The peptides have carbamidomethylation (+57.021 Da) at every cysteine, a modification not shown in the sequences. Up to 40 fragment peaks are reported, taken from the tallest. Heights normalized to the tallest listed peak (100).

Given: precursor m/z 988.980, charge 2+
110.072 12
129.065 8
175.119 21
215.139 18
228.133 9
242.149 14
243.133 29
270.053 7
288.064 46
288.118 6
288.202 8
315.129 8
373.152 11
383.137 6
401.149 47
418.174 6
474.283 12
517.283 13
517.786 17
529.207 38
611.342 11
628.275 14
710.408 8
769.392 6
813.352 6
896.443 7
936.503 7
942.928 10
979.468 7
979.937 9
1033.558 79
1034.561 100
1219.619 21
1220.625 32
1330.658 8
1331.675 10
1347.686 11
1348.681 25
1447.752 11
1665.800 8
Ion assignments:
175.119: y1 +R
288.202: y2 +L
474.283: y3 +W
611.342: y4 +H
710.408: y5 +V
936.503: y7 +PE
1033.558: y8 +P
517.283: y8^2
1219.619: y10 +GE
1348.681: y11 +Q[Deamidated]
1330.658: y11-H2O
110.072: immonium H
1034.561: y8 isotope
1220.625: y10 isotope
Candidate peptides:
1. CQLQVQ[Deamidated]GEPPEVHWLR (0.55)
2. CQ[Deamidated]LQVQGEPPEVHWLR (0.15)
3. CQLQ[Deamidated]VQGEPPEVHWLR (0.15)
Positional isomers that this scan does not fully resolve.
Protein: Tyrosine-protein kinase receptor UFO (AXL, P30530)
Protein positions: 56-71

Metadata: The sample derives from Homo sapiens. Experimental condition: material: urine; clinical group: healthy; extract: protein fraction (ultrafiltration retentate, digested); fraction: fraction 6; method: LC-MS/MS, Q Exactive. The peptide ions were fragmented by HCD.